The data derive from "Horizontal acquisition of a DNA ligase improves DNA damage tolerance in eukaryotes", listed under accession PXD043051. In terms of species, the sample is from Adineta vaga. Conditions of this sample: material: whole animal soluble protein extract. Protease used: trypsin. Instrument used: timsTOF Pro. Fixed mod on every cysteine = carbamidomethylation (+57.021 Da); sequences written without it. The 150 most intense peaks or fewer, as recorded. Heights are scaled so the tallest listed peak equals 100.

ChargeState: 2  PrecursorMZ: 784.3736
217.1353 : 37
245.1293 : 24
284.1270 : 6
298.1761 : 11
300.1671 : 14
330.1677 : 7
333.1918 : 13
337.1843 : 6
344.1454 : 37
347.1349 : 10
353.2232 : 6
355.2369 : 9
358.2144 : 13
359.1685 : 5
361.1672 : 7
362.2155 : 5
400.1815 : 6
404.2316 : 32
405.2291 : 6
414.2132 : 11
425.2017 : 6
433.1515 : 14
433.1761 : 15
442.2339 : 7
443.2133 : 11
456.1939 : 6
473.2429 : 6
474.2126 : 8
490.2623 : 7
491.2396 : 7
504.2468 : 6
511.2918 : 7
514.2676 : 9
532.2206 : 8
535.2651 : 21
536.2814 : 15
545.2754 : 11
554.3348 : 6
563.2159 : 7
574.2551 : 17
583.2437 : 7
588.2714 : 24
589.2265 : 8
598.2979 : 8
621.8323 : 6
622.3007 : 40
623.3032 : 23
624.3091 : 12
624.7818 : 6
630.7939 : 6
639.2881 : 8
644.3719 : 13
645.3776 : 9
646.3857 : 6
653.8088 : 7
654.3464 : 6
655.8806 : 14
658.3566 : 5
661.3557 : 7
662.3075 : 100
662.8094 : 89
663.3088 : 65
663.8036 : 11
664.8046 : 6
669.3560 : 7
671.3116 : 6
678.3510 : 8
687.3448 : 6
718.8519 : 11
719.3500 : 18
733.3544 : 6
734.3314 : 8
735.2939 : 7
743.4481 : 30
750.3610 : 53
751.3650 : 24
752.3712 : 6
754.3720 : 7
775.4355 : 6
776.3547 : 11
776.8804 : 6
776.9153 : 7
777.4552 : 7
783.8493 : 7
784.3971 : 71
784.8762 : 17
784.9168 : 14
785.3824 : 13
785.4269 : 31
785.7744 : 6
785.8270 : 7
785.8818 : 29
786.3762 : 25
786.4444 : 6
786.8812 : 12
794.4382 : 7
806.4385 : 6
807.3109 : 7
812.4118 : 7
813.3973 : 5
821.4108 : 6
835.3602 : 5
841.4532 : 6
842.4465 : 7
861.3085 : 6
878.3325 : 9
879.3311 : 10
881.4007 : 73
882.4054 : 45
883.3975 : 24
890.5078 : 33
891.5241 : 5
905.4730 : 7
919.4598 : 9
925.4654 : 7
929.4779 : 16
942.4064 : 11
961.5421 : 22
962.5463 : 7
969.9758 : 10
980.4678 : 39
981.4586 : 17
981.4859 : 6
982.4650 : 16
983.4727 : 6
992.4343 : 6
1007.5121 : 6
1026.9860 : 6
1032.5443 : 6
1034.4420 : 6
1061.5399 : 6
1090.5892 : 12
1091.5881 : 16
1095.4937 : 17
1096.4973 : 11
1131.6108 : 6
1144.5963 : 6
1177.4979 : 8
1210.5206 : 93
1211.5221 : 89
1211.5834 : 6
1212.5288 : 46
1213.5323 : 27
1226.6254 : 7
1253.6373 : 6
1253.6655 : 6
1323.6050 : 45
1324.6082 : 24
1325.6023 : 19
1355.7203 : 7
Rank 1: MLLN(deam)DVMQSMAWK
Probability correct: 0.99
Modifications: deamidation on N4; Molecular formula: C68H110N16O20S3; Calculated monoisotopic mass: 1566.7244 Da; Matched intensity: 51%; Backbone bonds with an ion: 11 of 12; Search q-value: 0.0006; Neutral mass: 1566.733 Da; Residues the ladder does not order: W12-K13
Fragment assignments: 333.19 y2+ | 404.23 y3+ | 535.27 y4+ | 622.30 y5+ | 750.36 y6+ | 881.40 y7+ | 980.47 y8+ | 1095.49 y9+ | 1210.52 y10+ | 1323.61 y11+ | 662.31 y11++ | 718.85 y12++ | 245.13 b2+ | 358.21 b3+ | 473.24 b4+ | 588.27 b5+ | 217.14 a2+ | 344.15 int(LN(deam)D) | 443.21 int(LN(deam)DV) | 623.30 y5+ isotope | 624.31 y5+ 2nd isotope | 662.81 y11++ isotope | 663.31 y11++ 2nd isotope | 719.35 y12++ isotope | 751.37 y6+ isotope | 752.37 y6+ 2nd isotope | 882.41 y7+ isotope | 1096.50 y9+ isotope | 1211.52 y10+ isotope | 1212.53 y10+ 2nd isotope | 1213.53 y10+ 3rd isotope | 1324.61 y11+ isotope | 1325.60 y11+ 2nd isotope